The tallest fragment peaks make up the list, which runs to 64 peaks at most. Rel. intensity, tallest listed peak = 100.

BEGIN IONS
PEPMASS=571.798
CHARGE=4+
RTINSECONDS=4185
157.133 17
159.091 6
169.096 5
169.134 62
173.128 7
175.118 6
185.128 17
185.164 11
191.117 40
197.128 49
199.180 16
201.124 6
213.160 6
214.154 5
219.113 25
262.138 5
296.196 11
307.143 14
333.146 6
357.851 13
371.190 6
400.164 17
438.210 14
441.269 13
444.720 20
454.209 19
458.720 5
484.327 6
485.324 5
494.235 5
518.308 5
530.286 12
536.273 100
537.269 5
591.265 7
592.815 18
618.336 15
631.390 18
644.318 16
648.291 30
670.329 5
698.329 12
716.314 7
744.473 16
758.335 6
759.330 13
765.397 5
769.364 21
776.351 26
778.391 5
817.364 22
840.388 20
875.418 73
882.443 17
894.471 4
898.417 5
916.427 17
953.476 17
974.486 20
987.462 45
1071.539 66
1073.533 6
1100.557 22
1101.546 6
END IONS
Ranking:
1) FAAAHW[+31.9898]TVALLPVVQGHFC[+57.0215]K (prob. 85%)
Mods: dioxidation on W6 and carbamidomethylation on C19 | Share of listed intensity explained: 71% | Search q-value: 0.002 | Organism: Mus musculus | Precursor neutral mass: 2283.163 Da | Residues the ladder does not order: F1-A2, A3-W6, C19-K20
Annotated peaks: 157.133 -> int AL-CO, 159.091 -> imm(W), 169.134 -> int PV-CO, 173.128 -> int TV-CO, 185.128 -> int AL, 191.117 -> a2, 197.128 -> int PV, 201.124 -> int TV, 219.113 -> b2, 296.196 -> int PVV, 307.143 -> y2, 357.851 -> y9^3, 438.210 -> y7^2, 454.209 -> y3, 458.720 -> b8^2, 494.235 -> b9^2, 536.273 -> y9^2, 591.265 -> y4, 592.815 -> y10^2, 618.336 -> int PVVQGH, 648.291 -> y5, 716.314 -> b6, 759.330 -> y6-NH3, 776.351 -> y6, 817.364 -> b7, 875.418 -> y7, 898.417 -> b8-H2O, 916.427 -> b8, 974.486 -> y8, 987.462 -> b9, 1071.539 -> y9, 1100.557 -> b10

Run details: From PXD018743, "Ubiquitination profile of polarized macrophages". The sample was taken from Mus musculus. Digestion enzyme: trypsin. The measurements used Q Exactive as the mass spectrometer and HCD for fragmentation.